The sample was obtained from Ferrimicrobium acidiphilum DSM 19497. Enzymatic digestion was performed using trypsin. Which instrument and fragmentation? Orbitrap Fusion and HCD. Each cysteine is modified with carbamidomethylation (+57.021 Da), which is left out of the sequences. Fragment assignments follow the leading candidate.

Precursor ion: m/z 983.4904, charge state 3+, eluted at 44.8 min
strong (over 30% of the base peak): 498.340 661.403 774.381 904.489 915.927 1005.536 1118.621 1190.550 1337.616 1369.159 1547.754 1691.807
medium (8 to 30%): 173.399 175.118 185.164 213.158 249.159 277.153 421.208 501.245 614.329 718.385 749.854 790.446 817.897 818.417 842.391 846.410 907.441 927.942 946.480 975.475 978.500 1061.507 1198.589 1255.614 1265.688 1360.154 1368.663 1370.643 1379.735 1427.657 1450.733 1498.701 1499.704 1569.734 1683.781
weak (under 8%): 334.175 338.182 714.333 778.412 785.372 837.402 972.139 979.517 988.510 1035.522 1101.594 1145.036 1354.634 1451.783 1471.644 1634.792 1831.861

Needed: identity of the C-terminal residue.
Arginine (R).

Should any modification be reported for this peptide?
Yes, deamidation on N12.

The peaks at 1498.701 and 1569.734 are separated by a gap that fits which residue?
A difference of 71.033 is observed; it matches alanine (A), residue mass 71.037.

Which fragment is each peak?
175.118,y1
498.340,y4
661.403,y5
790.446,y6
904.489,y7
1005.536,y8
1118.621,y9
1265.688,y10
1379.735,y11
1368.663,y24²⁺
213.158,b2
718.385,b6
978.500,b8
1035.522,b9
1198.589,b10
1255.614,b11
1370.643,b12
1427.657,b13
714.333,b13²⁺
1498.701,b14
749.854,b14²⁺
1569.734,b15
785.372,b15²⁺
1683.781,b16
842.391,b16²⁺
915.927,b17²⁺
988.510,y8-NH3
1101.594,y9-NH3
1360.154,y24-NH3²⁺
185.164,a2
1369.159,y24²⁺ iso1
1499.704,b14 iso1

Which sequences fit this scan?
VLSFDRPYGYGN(+0.98)GAANFLTNEYPLIR, 0.98

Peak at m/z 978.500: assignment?
Assignment for m/z 978.500: b8, i.e. the first 8 residues (VLSFDRPY), charge 1+.

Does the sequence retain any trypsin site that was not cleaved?
Zero missed sites.